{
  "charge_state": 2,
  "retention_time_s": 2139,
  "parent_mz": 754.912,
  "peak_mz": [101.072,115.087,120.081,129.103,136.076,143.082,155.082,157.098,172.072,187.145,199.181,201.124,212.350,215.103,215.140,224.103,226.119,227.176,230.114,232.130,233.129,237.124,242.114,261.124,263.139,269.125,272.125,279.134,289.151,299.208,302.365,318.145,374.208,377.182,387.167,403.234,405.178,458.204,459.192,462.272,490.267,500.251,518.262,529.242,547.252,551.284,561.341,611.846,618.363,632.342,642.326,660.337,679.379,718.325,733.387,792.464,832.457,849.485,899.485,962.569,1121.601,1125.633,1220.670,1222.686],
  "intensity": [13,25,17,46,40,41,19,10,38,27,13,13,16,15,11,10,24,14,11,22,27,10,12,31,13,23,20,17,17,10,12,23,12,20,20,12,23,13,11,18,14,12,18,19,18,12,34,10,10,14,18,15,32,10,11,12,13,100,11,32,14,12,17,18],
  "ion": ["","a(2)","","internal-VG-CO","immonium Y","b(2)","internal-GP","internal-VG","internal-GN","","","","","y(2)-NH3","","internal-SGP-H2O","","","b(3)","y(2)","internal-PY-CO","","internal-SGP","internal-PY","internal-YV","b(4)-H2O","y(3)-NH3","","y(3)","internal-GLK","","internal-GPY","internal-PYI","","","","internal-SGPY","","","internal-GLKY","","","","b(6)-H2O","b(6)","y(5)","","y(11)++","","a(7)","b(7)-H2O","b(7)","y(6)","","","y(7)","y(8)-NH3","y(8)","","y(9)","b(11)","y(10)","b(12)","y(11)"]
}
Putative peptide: AASGPYIGLKYVGNV (0.99)
PTMs: none | Chemical formula: C70H109N17O20 | Calculated mass: 1507.8035 Da | Backbone bonds with an ion: 12 of 14 | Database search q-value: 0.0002 | Cleavage: one end was not made by the enzyme | Residues the ladder does not order: N14-V15

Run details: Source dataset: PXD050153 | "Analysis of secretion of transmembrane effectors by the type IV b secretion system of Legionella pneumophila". The sample was sourced from Legionella pneumophila. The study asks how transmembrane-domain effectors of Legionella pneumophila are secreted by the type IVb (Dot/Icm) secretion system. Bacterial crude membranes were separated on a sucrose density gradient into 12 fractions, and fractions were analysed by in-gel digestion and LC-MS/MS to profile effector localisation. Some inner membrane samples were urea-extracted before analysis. Proteolysis: trypsin. Acquired on Q Exactive with HCD.